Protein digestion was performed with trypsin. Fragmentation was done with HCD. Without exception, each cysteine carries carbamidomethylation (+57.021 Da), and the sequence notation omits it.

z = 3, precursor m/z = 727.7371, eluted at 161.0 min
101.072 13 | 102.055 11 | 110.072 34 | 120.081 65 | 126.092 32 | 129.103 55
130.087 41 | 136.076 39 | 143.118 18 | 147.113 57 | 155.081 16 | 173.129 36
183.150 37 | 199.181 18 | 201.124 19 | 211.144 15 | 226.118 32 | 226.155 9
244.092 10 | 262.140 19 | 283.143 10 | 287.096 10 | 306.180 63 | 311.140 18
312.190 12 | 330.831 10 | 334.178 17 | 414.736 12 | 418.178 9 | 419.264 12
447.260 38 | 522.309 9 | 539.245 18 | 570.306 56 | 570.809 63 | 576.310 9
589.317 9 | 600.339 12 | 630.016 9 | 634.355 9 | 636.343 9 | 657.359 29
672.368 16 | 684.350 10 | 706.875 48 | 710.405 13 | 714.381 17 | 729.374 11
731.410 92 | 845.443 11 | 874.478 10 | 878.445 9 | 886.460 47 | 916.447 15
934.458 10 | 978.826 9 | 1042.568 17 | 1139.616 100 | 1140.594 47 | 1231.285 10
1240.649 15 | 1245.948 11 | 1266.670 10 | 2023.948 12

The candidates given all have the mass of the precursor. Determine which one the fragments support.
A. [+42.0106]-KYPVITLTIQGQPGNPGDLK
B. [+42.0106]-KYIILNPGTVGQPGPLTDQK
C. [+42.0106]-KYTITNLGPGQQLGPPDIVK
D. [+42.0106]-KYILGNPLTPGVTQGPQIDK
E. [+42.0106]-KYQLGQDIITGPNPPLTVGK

Option D. Matched b and y fragment ions: 2 for A, 6 for B, 2 for C, 13 for D and 2 for E.

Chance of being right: 98%
Fragment annotation: 101.072 Q immonium; 129.103 y1-H2O; 130.087 y1-NH3; 136.076 Y immonium; 143.118 a1; 147.113 y1; 155.081 internal-PG; 173.129 internal-VT-CO; 183.150 internal-PL-CO; 201.124 internal-VT; 211.144 internal-PL; 226.118 internal-PQ; 262.140 y2; 283.143 internal-QGP; 306.180 a2; 312.190 internal-PLT; 334.178 b2; 414.736 b7++; 419.264 a3; 447.260 b3; 570.306 y11++; 570.809 y11++ iso1; 600.339 y5; 657.359 y6; 714.381 b6-NH3; 731.410 b6; 886.460 y8; 1042.568 y10; 1139.616 y11; 1240.649 y12